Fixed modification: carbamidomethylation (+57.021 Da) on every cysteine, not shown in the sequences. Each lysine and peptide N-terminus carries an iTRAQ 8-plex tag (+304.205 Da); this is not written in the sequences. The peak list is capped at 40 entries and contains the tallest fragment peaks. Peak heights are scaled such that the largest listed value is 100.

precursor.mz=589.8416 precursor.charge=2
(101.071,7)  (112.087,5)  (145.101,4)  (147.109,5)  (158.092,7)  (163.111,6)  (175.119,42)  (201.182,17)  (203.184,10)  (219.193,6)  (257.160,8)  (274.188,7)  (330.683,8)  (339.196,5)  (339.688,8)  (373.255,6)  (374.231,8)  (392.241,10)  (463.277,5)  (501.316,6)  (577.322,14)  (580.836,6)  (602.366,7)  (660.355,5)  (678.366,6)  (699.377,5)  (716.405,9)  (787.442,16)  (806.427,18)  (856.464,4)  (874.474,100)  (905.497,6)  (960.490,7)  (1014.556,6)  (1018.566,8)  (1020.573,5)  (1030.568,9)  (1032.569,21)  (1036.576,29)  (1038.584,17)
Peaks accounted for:
101.071  immonium Q
112.087  immonium R-NH3
158.092  y1-NH3
175.119  y1
257.160  y2-NH3
274.188  y2
373.255  y3
392.241  b1
463.277  b2
501.316  y4
577.322  b3
580.836  prec-H2O 2+
602.366  y5
660.355  b4-H2O
678.366  b4
699.377  y6-NH3
716.405  y6
787.442  y7
806.427  b5
905.497  b6
Match: SANTQVVR
Assignment confidence: confident
Other candidates: nothing close
Molecular formula: C42[13C]7H87N16[15N]O16 | Matched intensity: 41% | Observed mass: 1177.669 Da | Residues whose order the peaks leave open: none

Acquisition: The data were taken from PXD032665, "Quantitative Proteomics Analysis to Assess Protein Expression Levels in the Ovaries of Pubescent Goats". Organism: Capra hircus. The sample: strain: Anhui white goat; material: ovary; itraq mix: prepubertal and pubertal ovaries. Proteins were cut into peptides with trypsin. Tandem mass spectra were obtained on Q Exactive HF.